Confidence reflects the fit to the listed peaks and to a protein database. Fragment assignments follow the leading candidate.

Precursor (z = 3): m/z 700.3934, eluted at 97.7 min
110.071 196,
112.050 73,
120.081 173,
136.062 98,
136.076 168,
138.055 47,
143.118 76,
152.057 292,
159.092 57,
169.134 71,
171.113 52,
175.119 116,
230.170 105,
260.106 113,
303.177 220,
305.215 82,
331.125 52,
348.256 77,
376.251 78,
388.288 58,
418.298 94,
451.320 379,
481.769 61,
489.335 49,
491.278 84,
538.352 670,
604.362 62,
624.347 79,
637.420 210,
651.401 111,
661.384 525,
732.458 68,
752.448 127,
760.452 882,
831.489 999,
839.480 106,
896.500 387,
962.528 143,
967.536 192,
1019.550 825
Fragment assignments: 143.118 -> internal IG-CO | 171.113 -> internal IG | 260.106 -> internal AMG | 305.215 -> intact tag | 331.125 -> internal AGSD | 348.256 -> a1 | 376.251 -> b1 | 451.320 -> y1 | 491.278 -> b2 | 538.352 -> y2 | 604.362 -> b3 | 637.420 -> y3 | 661.384 -> b4 | 732.458 -> a5 | 752.448 -> y4 | 760.452 -> b5 | 831.489 -> b6 | 839.480 -> y5 | 896.500 -> y6 | 962.528 -> b7 | 967.536 -> y7 | 1019.550 -> b8
Ranked matches: {"[TMTpro]-ADIGVAMGIAGSDVSK[TMTpro]": 0.99}
PTMs: a TMTpro tag on the N-terminus and a TMTpro tag on K16 | Chemical formula: C78[13C]14H157N19[15N]4O29S | Mass error: -0.3 ppm | Protein match: Sodium/potassium-transporting ATPase subunit alpha-3 (Atp1a3, P06687) | Protein positions: 718-733 | Order not shown by the fragments: none

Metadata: Species: Rattus norvegicus. The sample: material: hippocampus; time: young adult (8 weeks old at start); extract: phosphopeptide enrichment; tmt mix: ethanol gavage and water gavage rats; fraction: 10. Protease for the digest: trypsin. MS/MS acquired on Q Exactive HF.